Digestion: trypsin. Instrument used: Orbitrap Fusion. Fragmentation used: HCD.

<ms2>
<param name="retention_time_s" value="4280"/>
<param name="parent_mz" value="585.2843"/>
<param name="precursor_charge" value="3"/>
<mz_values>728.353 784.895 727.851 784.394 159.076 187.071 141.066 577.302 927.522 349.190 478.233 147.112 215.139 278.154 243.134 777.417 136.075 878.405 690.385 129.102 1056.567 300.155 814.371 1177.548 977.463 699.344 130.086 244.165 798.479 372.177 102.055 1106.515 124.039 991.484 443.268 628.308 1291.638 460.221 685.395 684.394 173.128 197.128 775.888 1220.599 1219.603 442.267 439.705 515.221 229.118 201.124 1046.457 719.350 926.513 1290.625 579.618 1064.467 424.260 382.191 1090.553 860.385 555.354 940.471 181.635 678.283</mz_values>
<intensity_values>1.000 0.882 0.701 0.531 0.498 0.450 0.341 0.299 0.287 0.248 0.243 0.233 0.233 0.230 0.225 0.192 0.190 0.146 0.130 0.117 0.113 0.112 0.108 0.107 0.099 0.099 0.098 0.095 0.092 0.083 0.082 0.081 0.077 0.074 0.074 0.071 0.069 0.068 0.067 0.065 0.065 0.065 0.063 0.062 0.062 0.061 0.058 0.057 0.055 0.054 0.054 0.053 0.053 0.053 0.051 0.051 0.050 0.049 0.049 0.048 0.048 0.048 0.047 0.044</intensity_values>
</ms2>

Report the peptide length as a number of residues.
16 residues.

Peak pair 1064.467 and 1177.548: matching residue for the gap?
Measured gap 113.081 versus residue mass 113.084: a match to leucine or isoleucine (L/I).

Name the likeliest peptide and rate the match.
- GELGGRDEYSLVEAMK | 0.99

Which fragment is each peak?
147.112: y1 | 278.154: y2 | 349.190: y3 | 478.233: y4 | 577.302: y5 | 690.385: y6 | 777.417: y7 | 699.344: y12 2+ | 727.851: y13 2+ | 784.394: y14 2+ | 187.071: b2 | 300.155: b3 | 814.371: b8 | 1064.467: b10 | 1177.548: b11 | 129.102: y1-H2O | 130.086: y1-NH3 | 460.221: y4-H2O | 1046.457: b10-H2O | 159.076: a2 | 173.128: int. SL-CO | 201.124: int. SL | 215.139: int. EL-CO | 229.118: int. VE | 243.134: int. EL | 102.055: Imm-E | 136.075: Imm-Y | 728.353: y13 2+ M+1 | 784.895: y14 2+ M+1

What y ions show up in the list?
y1, y2, y3, y4, y5, y6, y7, y12, y13 and y14.

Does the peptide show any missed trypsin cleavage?
The enzyme failed to cut after R6, giving a count of 1.

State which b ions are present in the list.
b2, b3, b8, b10 and b11.

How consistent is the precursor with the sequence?
Taking 585.2857 as the calculated m/z, the error equals -2.4 ppm.